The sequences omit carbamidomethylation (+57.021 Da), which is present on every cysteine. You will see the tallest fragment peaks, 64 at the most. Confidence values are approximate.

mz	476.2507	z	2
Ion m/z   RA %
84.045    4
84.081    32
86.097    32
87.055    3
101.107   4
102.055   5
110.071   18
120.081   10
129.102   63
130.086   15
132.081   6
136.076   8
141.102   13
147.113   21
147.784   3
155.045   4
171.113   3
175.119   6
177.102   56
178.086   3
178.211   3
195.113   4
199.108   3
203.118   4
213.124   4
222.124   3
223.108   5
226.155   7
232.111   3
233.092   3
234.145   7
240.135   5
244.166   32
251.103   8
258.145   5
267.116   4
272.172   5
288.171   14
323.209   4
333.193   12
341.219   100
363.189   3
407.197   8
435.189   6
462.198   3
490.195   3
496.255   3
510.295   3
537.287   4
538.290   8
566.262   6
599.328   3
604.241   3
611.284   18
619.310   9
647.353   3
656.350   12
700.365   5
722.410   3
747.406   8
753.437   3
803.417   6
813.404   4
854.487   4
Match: (+42.01)-VIY(+79.97)IPPK [almost certain, 99%]
PTMs: acetylation on the N-terminus and phosphorylation on Y3 | Chemical formula: C44H71N8O13P | Share of listed intensity explained: 50% | Cleavages seen: 3 of 6 | Observed mass: 950.487 Da | Order taken from the database: V1-I4
Matched peaks:
y3 341.219
y1-18 129.102
y2 244.166
Imm-K-17 84.081
Imm-L/I 86.097
y1 147.113
b4 611.284
y1-17 130.086
Imm-Y 136.076
y2-18 226.155
Imm-K 101.107
y3-18 323.209

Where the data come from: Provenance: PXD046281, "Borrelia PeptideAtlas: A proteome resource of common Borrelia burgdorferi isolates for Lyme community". Sample from Borreliella burgdorferi. Recorded for this sample: run type: fraction series; strain: B31-5A4; extract: total proteome, high pH reversed-phase fractionation; fraction: fraction 14.